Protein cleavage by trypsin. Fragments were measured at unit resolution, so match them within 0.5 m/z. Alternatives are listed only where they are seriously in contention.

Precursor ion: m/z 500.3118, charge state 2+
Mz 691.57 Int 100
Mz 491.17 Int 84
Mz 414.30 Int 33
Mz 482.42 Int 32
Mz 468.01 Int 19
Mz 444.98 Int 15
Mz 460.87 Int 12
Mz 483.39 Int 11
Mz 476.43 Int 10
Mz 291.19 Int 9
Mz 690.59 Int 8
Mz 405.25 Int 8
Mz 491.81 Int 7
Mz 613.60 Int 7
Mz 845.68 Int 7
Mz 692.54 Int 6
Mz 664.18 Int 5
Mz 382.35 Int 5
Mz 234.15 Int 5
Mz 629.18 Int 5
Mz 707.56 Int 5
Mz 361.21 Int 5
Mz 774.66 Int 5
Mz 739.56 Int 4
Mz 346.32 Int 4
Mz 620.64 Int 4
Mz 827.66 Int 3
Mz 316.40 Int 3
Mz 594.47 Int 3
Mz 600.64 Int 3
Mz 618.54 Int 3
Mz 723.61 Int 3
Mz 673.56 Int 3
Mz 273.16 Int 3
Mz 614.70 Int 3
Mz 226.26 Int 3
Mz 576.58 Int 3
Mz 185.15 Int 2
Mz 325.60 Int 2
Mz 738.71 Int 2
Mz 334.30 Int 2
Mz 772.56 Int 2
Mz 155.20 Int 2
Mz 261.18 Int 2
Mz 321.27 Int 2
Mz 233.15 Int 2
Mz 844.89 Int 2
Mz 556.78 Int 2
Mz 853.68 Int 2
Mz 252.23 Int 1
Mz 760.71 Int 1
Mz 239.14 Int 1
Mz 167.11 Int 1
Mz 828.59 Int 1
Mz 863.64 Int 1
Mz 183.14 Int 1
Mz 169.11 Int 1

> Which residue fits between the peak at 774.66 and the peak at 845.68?
Peak-to-peak difference 71.02; matches alanine (A), residue mass 71.04.

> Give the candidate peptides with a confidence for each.
- GDK[Label:13C(6)15N(2)]PVLGVAK[Label:13C(6)15N(2)], confident

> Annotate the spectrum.
y2 at 226.26, y4 at 382.35, y6 at 594.47, y7 at 691.57, y7 2+ at 346.32, y8 2+ at 414.30, b6 at 618.54, b8 at 774.66, b9 at 845.68, y7-H2O at 673.56, b3-H2O at 291.19, precursor-H2O 2+ at 491.17, y7 isotope at 692.54

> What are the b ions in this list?
b6, b8 and b9.